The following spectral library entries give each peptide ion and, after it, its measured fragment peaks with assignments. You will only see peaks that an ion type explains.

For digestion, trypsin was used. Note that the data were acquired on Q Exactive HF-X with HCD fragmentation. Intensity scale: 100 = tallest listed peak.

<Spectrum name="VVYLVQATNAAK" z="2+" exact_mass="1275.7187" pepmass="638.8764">
<ms2>
<p Mz="101.073" ab="12" label="Q immonium"/>
<p Mz="129.104" ab="21" label="y1-H2O"/>
<p Mz="130.087" ab="8" label="y1-NH3"/>
<p Mz="136.078" ab="78" label="Y immonium"/>
<p Mz="147.115" ab="18" label="y1"/>
<p Mz="155.083" ab="6" label="int. AT-H2O"/>
<p Mz="171.151" ab="95" label="a2"/>
<p Mz="173.095" ab="13" label="int. AT"/>
<p Mz="185.167" ab="4" label="int. LV-CO"/>
<p Mz="199.147" ab="80" label="b2"/>
<p Mz="200.106" ab="10" label="int. QA"/>
<p Mz="201.126" ab="7" label="y2-NH3"/>
<p Mz="213.163" ab="6" label="int. LV"/>
<p Mz="218.153" ab="6" label="y2"/>
<p Mz="228.138" ab="8" label="int. VQ"/>
<p Mz="235.147" ab="6" label="int. VY-CO"/>
<p Mz="249.163" ab="41" label="int. YL-CO"/>
<p Mz="257.127" ab="10" label="int. NAA"/>
<p Mz="263.143" ab="7" label="int. VY"/>
<p Mz="277.158" ab="48" label="int. YL"/>
<p Mz="283.144" ab="20" label="int. QAT-H2O"/>
<p Mz="289.193" ab="4" label="y3"/>
<p Mz="299.176" ab="6" label="int. VQA"/>
<p Mz="301.156" ab="6" label="int. QAT"/>
<p Mz="358.177" ab="5" label="int. ATNA"/>
<p Mz="362.212" ab="68" label="b3"/>
<p Mz="376.228" ab="20" label="int. VYL"/>
<p Mz="401.732" ab="7" label="y8^2+"/>
<p Mz="403.236" ab="15" label="y4"/>
<p Mz="447.305" ab="12" label="a4"/>
<p Mz="475.298" ab="27" label="b4"/>
<p Mz="504.286" ab="23" label="y5"/>
<p Mz="539.804" ab="5" label="y10^2+"/>
<p Mz="558.297" ab="4" label="y6-NH3"/>
<p Mz="575.323" ab="41" label="y6"/>
<p Mz="685.367" ab="9" label="y7-H2O"/>
<p Mz="686.355" ab="28" label="y7-NH3"/>
<p Mz="703.382" ab="63" label="y7"/>
<p Mz="785.432" ab="5" label="y8-NH3"/>
<p Mz="802.452" ab="100" label="y8"/>
<p Mz="915.539" ab="36" label="y9"/>
<p Mz="1061.567" ab="4" label="y10-NH3"/>
<p Mz="1078.597" ab="77" label="y10"/>
</ms2>
</Spectrum>
Posterior probability: 99%

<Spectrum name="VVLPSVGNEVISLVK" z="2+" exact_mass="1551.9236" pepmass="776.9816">
<ms2>
<p Mz="102.057" ab="2" label="E immonium"/>
<p Mz="129.104" ab="9" label="y1-H2O"/>
<p Mz="130.089" ab="4" label="y1-NH3"/>
<p Mz="147.115" ab="12" label="y1"/>
<p Mz="157.100" ab="4" label="int. VG"/>
<p Mz="167.085" ab="3" label="int. PS-H2O"/>
<p Mz="171.152" ab="28" label="a2"/>
<p Mz="183.153" ab="3" label="int. LP-CO"/>
<p Mz="185.095" ab="10" label="int. PS"/>
<p Mz="185.169" ab="4" label="int. VL-CO"/>
<p Mz="199.147" ab="84" label="b2"/>
<p Mz="201.126" ab="2" label="int. IS"/>
<p Mz="211.148" ab="3" label="int. LP"/>
<p Mz="213.164" ab="4" label="int. VL"/>
<p Mz="246.183" ab="8" label="y2"/>
<p Mz="266.153" ab="7" label="int. PSV-H2O"/>
<p Mz="284.165" ab="5" label="int. PSV"/>
<p Mz="298.182" ab="2" label="int. LPS"/>
<p Mz="310.218" ab="2" label="int. VLP"/>
<p Mz="312.233" ab="13" label="b3"/>
<p Mz="359.271" ab="3" label="y3"/>
<p Mz="397.252" ab="2" label="int. VLPS"/>
<p Mz="446.304" ab="9" label="y4"/>
<p Mz="559.389" ab="5" label="y5"/>
<p Mz="612.361" ab="3" label="y12-H2O^2+"/>
<p Mz="621.367" ab="100" label="y12^2+"/>
<p Mz="658.464" ab="4" label="y6"/>
<p Mz="677.909" ab="26" label="y13^2+"/>
<p Mz="787.507" ab="2" label="y7"/>
<p Mz="901.545" ab="5" label="y8"/>
<p Mz="958.570" ab="28" label="y9"/>
<p Mz="1057.640" ab="12" label="y10"/>
<p Mz="1144.674" ab="15" label="y11"/>
<p Mz="1223.726" ab="2" label="y12-H2O"/>
<p Mz="1241.725" ab="52" label="y12"/>
<p Mz="1354.808" ab="6" label="y13"/>
</ms2>
</Spectrum>
Posterior probability: 99%

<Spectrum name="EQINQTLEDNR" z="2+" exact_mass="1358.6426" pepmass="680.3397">
<ms2>
<p Mz="101.073" ab="8" label="Q immonium"/>
<p Mz="102.057" ab="17" label="a1"/>
<p Mz="175.121" ab="20" label="y1"/>
<p Mz="200.142" ab="4" label="int. IN-CO"/>
<p Mz="228.137" ab="18" label="int. IN"/>
<p Mz="230.117" ab="7" label="a2"/>
<p Mz="240.101" ab="87" label="b2-H2O"/>
<p Mz="241.082" ab="16" label="b2-NH3"/>
<p Mz="243.112" ab="12" label="int. NQ"/>
<p Mz="258.112" ab="100" label="b2"/>
<p Mz="272.139" ab="5" label="y2-NH3"/>
<p Mz="289.166" ab="75" label="y2"/>
<p Mz="344.162" ab="4" label="int. NQT"/>
<p Mz="353.187" ab="24" label="b3-H2O"/>
<p Mz="356.197" ab="8" label="int. QIN"/>
<p Mz="371.199" ab="10" label="b3"/>
<p Mz="404.195" ab="31" label="y3"/>
<p Mz="429.215" ab="4" label="y7-H2O^2+"/>
<p Mz="457.250" ab="4" label="a4"/>
<p Mz="467.232" ab="10" label="b4-H2O"/>
<p Mz="468.217" ab="4" label="b4-NH3"/>
<p Mz="485.246" ab="4" label="b4"/>
<p Mz="486.731" ab="6" label="y8-NH3^2+"/>
<p Mz="515.224" ab="5" label="y4-H2O"/>
<p Mz="533.238" ab="50" label="y4"/>
<p Mz="595.294" ab="12" label="b5-H2O"/>
<p Mz="646.324" ab="52" label="y5"/>
<p Mz="696.340" ab="8" label="b6-H2O"/>
<p Mz="729.357" ab="6" label="y6-H2O"/>
<p Mz="730.351" ab="4" label="y6-NH3"/>
<p Mz="747.373" ab="81" label="y6"/>
<p Mz="857.421" ab="8" label="y7-H2O"/>
<p Mz="858.413" ab="19" label="y7-NH3"/>
<p Mz="875.433" ab="35" label="y7"/>
<p Mz="971.465" ab="6" label="y8-H2O"/>
<p Mz="972.452" ab="21" label="y8-NH3"/>
<p Mz="989.477" ab="92" label="y8"/>
<p Mz="1085.531" ab="8" label="y9-NH3"/>
<p Mz="1102.562" ab="59" label="y9"/>
</ms2>
</Spectrum>
Posterior probability: 99%

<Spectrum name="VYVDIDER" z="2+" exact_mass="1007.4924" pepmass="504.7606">
<ms2>
<p Mz="102.057" ab="3" label="E immonium"/>
<p Mz="112.088" ab="2" label="R-NH3 immonium"/>
<p Mz="136.077" ab="90" label="Y immonium"/>
<p Mz="158.095" ab="2" label="y1-NH3"/>
<p Mz="175.121" ab="18" label="y1"/>
<p Mz="201.127" ab="3" label="int. DI-CO"/>
<p Mz="229.122" ab="2" label="int. DI"/>
<p Mz="235.147" ab="100" label="a2"/>
<p Mz="263.142" ab="46" label="b2"/>
<p Mz="287.140" ab="2" label="y2-NH3"/>
<p Mz="304.166" ab="47" label="y2"/>
<p Mz="362.215" ab="2" label="b3"/>
<p Mz="378.172" ab="3" label="int. YVD"/>
<p Mz="419.197" ab="5" label="y3"/>
<p Mz="477.241" ab="2" label="b4"/>
<p Mz="532.280" ab="26" label="y4"/>
<p Mz="647.308" ab="47" label="y5"/>
<p Mz="746.378" ab="91" label="y6"/>
<p Mz="891.442" ab="2" label="y7-H2O"/>
<p Mz="909.444" ab="24" label="y7"/>
</ms2>
</Spectrum>
Posterior probability: 99%

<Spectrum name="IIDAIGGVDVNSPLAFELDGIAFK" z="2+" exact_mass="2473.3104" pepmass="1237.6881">
<ms2>
<p Mz="147.114" ab="18" label="y1"/>
<p Mz="199.183" ab="18" label="a2"/>
<p Mz="227.178" ab="18" label="b2"/>
<p Mz="300.160" ab="26" label="int. IDA"/>
<p Mz="342.208" ab="45" label="b3"/>
<p Mz="365.220" ab="29" label="y3"/>
<p Mz="385.249" ab="19" label="a4"/>
<p Mz="413.244" ab="100" label="b4"/>
<p Mz="535.330" ab="23" label="y5"/>
<p Mz="640.364" ab="23" label="b7"/>
<p Mz="892.499" ab="24" label="y8"/>
<p Mz="1110.585" ab="21" label="y10"/>
<p Mz="1320.727" ab="46" label="y12"/>
<p Mz="1407.728" ab="22" label="y13"/>
<p Mz="1521.820" ab="28" label="y14"/>
<p Mz="1735.866" ab="26" label="y16"/>
<p Mz="1949.025" ab="20" label="y19"/>
</ms2>
</Spectrum>
Posterior probability: 90%